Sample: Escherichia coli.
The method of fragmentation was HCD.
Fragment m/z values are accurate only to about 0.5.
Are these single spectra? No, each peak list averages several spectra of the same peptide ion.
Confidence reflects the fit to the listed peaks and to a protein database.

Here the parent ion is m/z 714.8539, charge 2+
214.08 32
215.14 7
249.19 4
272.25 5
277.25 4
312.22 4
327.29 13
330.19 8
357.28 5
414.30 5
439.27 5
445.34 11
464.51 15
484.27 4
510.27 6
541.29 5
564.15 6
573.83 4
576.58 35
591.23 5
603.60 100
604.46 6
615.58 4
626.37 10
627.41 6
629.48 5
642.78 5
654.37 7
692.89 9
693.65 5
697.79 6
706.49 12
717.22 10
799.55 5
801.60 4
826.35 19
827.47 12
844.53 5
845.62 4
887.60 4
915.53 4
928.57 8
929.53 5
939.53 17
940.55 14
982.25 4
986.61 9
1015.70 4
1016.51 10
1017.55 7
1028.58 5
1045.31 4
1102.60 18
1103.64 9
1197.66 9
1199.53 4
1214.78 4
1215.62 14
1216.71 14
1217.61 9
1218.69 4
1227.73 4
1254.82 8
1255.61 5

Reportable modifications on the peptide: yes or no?
Negative.

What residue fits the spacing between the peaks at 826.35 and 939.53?
Here the gap is 113.18, a match for leucine or isoleucine (L/I) with its residue mass of 113.08.

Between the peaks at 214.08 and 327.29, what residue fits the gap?
The residue mass of leucine or isoleucine (L/I) is 113.08, which matches the gap of 113.21.

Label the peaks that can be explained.
| m/z | ion |
|---|---|
| 439.27 | y(3) +YEK |
| 510.27 | y(4) +A |
| 826.35 | y(7) +SND |
| 939.53 | y(8) +I |
| 1102.60 | y(9) +Y |
| 1215.62 | y(10) +L |
| 214.08 | b(2) +VN |
| 327.29 | b(3) +L |
| 603.60 | b(5) +YI |
| 1197.66 | y(10)-H2O |
| 604.46 | b(5) iso1 |
| 827.47 | y(7) iso1 |
| 1103.64 | y(9) iso1 |

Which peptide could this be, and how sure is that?
VNLYISNDAYEK (secure)